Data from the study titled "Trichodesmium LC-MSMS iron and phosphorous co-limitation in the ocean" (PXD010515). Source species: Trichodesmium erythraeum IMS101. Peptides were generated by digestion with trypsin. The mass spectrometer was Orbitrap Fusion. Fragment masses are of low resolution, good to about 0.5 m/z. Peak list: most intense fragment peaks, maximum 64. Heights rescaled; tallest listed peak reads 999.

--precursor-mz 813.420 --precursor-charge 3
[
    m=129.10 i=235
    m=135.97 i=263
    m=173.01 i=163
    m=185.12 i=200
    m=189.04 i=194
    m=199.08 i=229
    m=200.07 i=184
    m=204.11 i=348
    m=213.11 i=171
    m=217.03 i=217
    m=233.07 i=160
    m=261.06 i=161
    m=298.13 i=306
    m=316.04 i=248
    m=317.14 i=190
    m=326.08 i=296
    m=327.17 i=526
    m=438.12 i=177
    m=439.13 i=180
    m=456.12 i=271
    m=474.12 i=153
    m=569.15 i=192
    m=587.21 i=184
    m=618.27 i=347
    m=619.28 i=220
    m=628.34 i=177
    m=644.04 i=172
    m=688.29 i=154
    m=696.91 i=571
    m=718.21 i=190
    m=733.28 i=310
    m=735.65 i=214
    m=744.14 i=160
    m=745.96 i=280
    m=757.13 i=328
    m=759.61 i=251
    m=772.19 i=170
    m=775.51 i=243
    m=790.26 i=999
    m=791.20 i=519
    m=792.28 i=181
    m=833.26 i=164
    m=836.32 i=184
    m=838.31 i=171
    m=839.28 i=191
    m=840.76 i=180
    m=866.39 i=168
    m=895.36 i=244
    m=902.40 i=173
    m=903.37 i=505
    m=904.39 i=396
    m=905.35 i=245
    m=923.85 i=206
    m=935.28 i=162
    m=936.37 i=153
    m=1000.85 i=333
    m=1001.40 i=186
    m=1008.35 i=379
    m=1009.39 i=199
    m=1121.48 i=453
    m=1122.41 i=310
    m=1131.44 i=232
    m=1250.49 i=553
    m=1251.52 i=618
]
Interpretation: DTVVNDGHGIIEITAIGDATEIGK
Estimated probability: 99%
Next best: none found
Modifications: none
Chemical formula: C104H172N28O39
Calculated mass: 2437.2336 Da
Matched intensity: 40%
Precursor neutral mass: 2437.238 Da
Stretches of unproven order: D1-T2, V4-H8, I13-A15, A19-E21, G23-K24
What each peak is:
[
    m=129.10 i=235 (y1-H2O)
    m=135.97 i=263 (n/a)
    m=173.01 i=163 (n/a)
    m=185.12 i=200 (n/a)
    m=189.04 i=194 (a2)
    m=199.08 i=229 (n/a)
    m=200.07 i=184 (n/a)
    m=204.11 i=348 (y2)
    m=213.11 i=171 (n/a)
    m=217.03 i=217 (b2)
    m=233.07 i=160 (n/a)
    m=261.06 i=161 (n/a)
    m=298.13 i=306 (b3-H2O)
    m=316.04 i=248 (b3)
    m=317.14 i=190 (y3)
    m=326.08 i=296 (n/a)
    m=327.17 i=526 (n/a)
    m=438.12 i=177 (n/a)
    m=439.13 i=180 (n/a)
    m=456.12 i=271 (n/a)
    m=474.12 i=153 (n/a)
    m=569.15 i=192 (n/a)
    m=587.21 i=184 (n/a)
    m=618.27 i=347 (y6)
    m=619.28 i=220 (n/a)
    m=628.34 i=177 (n/a)
    m=644.04 i=172 (n/a)
    m=688.29 i=154 (n/a)
    m=696.91 i=571 (n/a)
    m=718.21 i=190 (n/a)
    m=733.28 i=310 (y7)
    m=735.65 i=214 (n/a)
    m=744.14 i=160 (n/a)
    m=745.96 i=280 (n/a)
    m=757.13 i=328 (n/a)
    m=759.61 i=251 (n/a)
    m=772.19 i=170 (y15 2+ or y8-H2O)
    m=775.51 i=243 (n/a)
    m=790.26 i=999 (y8)
    m=791.20 i=519 (y8 isotope)
    m=792.28 i=181 (n/a)
    m=833.26 i=164 (n/a)
    m=836.32 i=184 (n/a)
    m=838.31 i=171 (b8)
    m=839.28 i=191 (n/a)
    m=840.76 i=180 (n/a)
    m=866.39 i=168 (n/a)
    m=895.36 i=244 (b9)
    m=902.40 i=173 (n/a)
    m=903.37 i=505 (y9)
    m=904.39 i=396 (n/a)
    m=905.35 i=245 (n/a)
    m=923.85 i=206 (n/a)
    m=935.28 i=162 (n/a)
    m=936.37 i=153 (n/a)
    m=1000.85 i=333 (n/a)
    m=1001.40 i=186 (n/a)
    m=1008.35 i=379 (b10)
    m=1009.39 i=199 (b10 isotope)
    m=1121.48 i=453 (b11)
    m=1122.41 i=310 (b11 isotope)
    m=1131.44 i=232 (n/a)
    m=1250.49 i=553 (b12)
    m=1251.52 i=618 (n/a)
]